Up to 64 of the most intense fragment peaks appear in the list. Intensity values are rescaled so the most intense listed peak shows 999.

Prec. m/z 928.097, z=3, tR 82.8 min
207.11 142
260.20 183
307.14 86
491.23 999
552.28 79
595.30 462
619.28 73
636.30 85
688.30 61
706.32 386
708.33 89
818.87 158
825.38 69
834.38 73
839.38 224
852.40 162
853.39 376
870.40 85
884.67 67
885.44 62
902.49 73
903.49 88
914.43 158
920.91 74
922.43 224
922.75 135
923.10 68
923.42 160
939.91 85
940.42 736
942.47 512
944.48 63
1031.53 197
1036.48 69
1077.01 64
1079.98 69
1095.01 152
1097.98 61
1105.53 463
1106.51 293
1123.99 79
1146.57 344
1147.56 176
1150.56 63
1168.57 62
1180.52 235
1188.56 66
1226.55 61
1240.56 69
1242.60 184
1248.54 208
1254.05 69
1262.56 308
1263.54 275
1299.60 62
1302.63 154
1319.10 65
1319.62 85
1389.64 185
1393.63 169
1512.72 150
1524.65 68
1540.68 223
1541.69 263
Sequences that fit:
1. (carb)-FRFTPPLEDSC(cam)FHYGFNSNYLK, high
Theoretical neutral mass: 2781.2646 Da; Protein: Epoxide hydrolase 1 (EPHX1, P07099); Position in protein: 70-91; Species: Homo sapiens
Identified fragments: 260.20 y2 | 595.30 b4 | 688.30 b11-H2O 2+ | 818.87 y13 2+ | 839.38 b13 2+ | 885.44 y7 | 902.49 b7 | 920.91 b14 2+ | 922.43 p-NH3 3+ | 940.42 b15-H2O 2+ | 942.47 y8 | 1031.53 b8 | 1079.98 b17 2+ | 1105.53 y9 | 1146.57 b9 | 1180.52 b19 2+ | 1242.60 y10 | 1389.64 y11 | 1393.63 b11 | 1540.68 b12 | 1541.69 b12 13C

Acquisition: Sampled organism(s): Homo sapiens. Recorded for this sample: strain: U2OS; treatment: hydroxyurea; time: 2 h; extract: His10-SUMO-2 conjugate purification (denaturing). The enzyme used for digestion was trypsin. Frag. method: HCD.